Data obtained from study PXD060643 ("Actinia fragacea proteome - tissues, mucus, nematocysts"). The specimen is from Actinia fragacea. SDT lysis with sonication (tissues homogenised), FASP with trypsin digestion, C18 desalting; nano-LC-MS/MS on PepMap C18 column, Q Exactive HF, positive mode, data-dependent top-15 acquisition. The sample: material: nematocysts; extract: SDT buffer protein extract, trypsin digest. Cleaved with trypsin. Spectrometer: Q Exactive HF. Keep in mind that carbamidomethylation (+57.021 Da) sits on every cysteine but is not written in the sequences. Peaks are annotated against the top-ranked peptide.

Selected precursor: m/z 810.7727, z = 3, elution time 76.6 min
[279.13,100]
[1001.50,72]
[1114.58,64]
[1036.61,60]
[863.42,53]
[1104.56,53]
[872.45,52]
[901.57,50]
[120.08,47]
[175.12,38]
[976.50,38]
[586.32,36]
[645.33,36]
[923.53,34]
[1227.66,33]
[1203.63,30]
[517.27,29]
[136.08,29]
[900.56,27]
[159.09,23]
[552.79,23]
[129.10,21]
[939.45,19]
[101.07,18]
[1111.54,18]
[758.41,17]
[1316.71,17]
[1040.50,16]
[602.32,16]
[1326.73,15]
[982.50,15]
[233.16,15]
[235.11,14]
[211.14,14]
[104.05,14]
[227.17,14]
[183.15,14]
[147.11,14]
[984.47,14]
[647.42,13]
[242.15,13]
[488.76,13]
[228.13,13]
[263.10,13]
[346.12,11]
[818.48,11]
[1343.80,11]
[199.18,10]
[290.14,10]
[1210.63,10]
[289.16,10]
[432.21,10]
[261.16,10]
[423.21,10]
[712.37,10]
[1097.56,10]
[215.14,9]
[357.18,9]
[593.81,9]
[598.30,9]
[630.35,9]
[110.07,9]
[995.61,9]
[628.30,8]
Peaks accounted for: y1 +R 175.12, y2 +D 290.14, y4 +NL 517.27, y5 +Q 645.33, y6 +I 758.41, y7 +N 872.45, y8 +E 1001.50, y9 +I 1114.58, y10 +L 1227.66, y11 +V 1326.73, b8 863.42, b8^2 432.21, b9 +I 976.50, b9^2 488.76, b10 +Q 1104.56, b10^2 552.79, b11 +V 1203.63, b11^2 602.32, b12 +L 1316.71, y5-17 628.30, y8-17 984.47, y9-17 1097.56, y10-17 1210.63, b8-18^2 423.21, b11-17^2 593.81, int. LI-28 199.18, int. LI 227.17, int. QV 228.13, int. FD-28 235.11, int. IQ 242.15, int. FD 263.10, int. IEN 357.18, Imm-Q 101.07, Imm-F 120.08
Peptide matches:
#1 KFDVNTSAIQVLIENIQNLDR (prob. 99%)
Mods: none
Molecular formula: C106H176N30O35
Explained intensity: 57%
Bonds covered: 12 of 20
Measured neutral mass: 2429.296 Da